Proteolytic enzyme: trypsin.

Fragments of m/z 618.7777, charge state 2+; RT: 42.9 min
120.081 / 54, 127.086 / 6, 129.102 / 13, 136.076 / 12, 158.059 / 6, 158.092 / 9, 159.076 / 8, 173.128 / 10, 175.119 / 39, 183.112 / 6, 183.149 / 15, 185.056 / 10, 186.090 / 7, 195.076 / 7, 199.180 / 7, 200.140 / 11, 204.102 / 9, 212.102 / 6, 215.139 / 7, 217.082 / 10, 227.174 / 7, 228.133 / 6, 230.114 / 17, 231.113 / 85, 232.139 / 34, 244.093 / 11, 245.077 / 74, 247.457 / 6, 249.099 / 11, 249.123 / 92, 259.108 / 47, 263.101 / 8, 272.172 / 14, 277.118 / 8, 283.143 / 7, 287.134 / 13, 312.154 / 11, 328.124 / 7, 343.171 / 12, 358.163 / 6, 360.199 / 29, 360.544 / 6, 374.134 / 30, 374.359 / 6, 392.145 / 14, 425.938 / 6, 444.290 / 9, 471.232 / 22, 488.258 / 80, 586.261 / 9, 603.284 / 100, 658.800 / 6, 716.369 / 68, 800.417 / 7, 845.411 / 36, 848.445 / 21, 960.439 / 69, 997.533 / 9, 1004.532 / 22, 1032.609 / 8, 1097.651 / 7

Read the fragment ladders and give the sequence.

The precursor ion (m/z 618.7777, charge 2+) has a neutral mass of 1235.541 Da.

y ions, from the C-terminus, starting at water plus a proton (19.018):
y1 175.119: +156.101 = R
y2 232.139: +57.020 = G
y3 360.199: +128.060 = Q
y4 488.258: +128.059 = Q
y5 603.284: +115.026 = D
y6 716.369: +113.085 = L/I
y7 845.411: +129.042 = E
y8 960.439: +115.028 = D
From: last y ion; to: whole peptide (MH+); difference: 276.11 = tentatively E + F, order unknown

b-ion ladder, read starting at the N-terminus, from a single proton (1.007):
b2 277.118: +276.111 = tentatively E + F, order unknown
b3 392.145: +115.027 = D

These steps get as far as <276.111>DELDQQGR, leaving the gaps open. Leu and Ile weigh the same, so both are written L.

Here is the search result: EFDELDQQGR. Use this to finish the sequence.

276.111: EF, 276.111 by calculation
Its calculated mass is 1235.542 Da, and the precursor gives 1235.541.

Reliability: 99%
Annotation: immonium F (120.081) | y_1-NH3 (158.092) | y_1 (175.119) | internal-DE-CO (217.082) | y_2 (232.139) | internal-DQ (244.093) | internal-DE (245.077) | a_2 (249.123) | b_2-H2O (259.108) | internal-FD (263.101) | b_2 (277.118) | y_3-NH3 (343.171) | internal-DEL (358.163) | y_3 (360.199) | b_3-H2O (374.134) | b_3 (392.145) | y_4-NH3 (471.232) | y_4 (488.258) | y_5-NH3 (586.261) | y_5 (603.284) | y_6 (716.369) | y_7 (845.411) | y_8 (960.439)